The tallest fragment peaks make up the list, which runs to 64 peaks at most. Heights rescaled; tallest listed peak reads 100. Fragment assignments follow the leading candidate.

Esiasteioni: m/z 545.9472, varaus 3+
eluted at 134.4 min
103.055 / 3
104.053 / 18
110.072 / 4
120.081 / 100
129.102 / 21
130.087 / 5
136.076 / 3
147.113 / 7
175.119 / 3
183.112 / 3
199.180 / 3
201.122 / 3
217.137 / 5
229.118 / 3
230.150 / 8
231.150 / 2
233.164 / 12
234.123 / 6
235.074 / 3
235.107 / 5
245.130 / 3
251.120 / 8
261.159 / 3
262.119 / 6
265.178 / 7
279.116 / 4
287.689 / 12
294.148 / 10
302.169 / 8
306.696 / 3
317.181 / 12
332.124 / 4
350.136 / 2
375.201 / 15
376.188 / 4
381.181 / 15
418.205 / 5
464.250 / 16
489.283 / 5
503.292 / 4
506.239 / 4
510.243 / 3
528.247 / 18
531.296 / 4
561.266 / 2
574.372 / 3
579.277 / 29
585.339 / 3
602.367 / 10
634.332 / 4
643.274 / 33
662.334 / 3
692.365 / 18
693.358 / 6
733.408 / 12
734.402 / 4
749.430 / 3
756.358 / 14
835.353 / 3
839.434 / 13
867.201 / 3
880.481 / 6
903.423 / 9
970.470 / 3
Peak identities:
imm(M) 104.053
imm(F) 120.081
y1-H2O 129.102
y1-NH3 130.087
y1 147.113
LD-CO internal 201.122
LM-CO internal 217.137
LD internal 229.118
y2-CH4SO 230.150
FL-CO internal 233.164
NF-CO internal 234.123
SM(ox) internal 235.074
FS internal 235.107
LM internal 245.130
MF-CO internal 251.120
FL internal 261.159
NF internal 262.119
MF internal 279.116
y2 294.148
y3-CH4SO 317.181
DFS-H2O internal 332.124
DFS internal 350.136
NFL internal 375.201
FLD internal 376.188
y3 381.181
y4-CH4SO 464.250
b4 489.283
NFLM internal 506.239
y4-H2O 510.243
y4 528.247
a5 574.372
y5-CH4SO 579.277
b5-NH3 585.339
b5 602.367
y5 643.274
y6-CH4SO 692.365
b6 733.408
y6 756.358
y7-CH4SO 839.434
b7 880.481
y7 903.423
y8-CH4SO 970.470
Match: VKNFLMFLDFSM(ox)K
Probability correct: 0.99
Modifications: oxidation on M12; Molecular formula: C77H118N16O19S2; Theoretical neutral mass: 1634.8201 Da; Share of listed intensity explained: 84%; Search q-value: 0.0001

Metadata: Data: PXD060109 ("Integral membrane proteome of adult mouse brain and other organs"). Source organism: Mus musculus. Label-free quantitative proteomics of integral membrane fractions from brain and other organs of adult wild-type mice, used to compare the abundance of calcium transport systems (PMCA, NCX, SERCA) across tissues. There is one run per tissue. Sample details: genotype: wild type; material: kidney; extract: integral membrane fraction (carbonate-extracted); time: adult. Enzyme: trypsin.